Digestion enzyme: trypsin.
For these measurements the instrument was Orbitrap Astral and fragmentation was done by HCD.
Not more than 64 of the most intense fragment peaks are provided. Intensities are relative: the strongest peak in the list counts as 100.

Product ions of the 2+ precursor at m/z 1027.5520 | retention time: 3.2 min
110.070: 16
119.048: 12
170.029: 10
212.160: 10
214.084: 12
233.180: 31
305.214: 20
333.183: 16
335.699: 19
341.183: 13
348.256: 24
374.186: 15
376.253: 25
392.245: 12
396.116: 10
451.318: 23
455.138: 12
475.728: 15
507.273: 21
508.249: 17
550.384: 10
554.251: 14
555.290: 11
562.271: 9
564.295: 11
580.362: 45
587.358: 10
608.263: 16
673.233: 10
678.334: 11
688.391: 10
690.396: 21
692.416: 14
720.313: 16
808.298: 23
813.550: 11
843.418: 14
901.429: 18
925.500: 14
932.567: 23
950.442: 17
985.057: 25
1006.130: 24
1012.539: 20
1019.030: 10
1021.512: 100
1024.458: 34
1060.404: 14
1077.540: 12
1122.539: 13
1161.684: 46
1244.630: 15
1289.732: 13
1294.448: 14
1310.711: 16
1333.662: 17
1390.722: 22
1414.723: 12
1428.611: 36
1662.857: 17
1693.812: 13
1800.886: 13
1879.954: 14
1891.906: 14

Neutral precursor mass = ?
Neutral mass = 2 × (m/z − 1.00728) = 2053.089 Da.

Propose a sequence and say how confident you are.
(tmtpro)-SDGNSQGATPAAIEK(tmtpro)
Probability: 99%

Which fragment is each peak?
305.214 [cleaved tag] | 341.183 [ATPA internal] | 392.245 [b1] | 451.318 [y1] | 507.273 [b2] | 564.295 [b3] | 580.362 [y2] | 678.334 [b4] | 932.567 [y6] | 950.442 [b7] | 1019.030 [p-NH3++] | 1122.539 [b9] | 1161.684 [y9] | 1289.732 [y10] | 1662.857 [y14]

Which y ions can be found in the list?
y1, y2, y6, y9, y10 and y14.

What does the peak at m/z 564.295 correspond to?
The ion b3 accounts for m/z 564.295: the first 3 residues (SDG), charge 1+.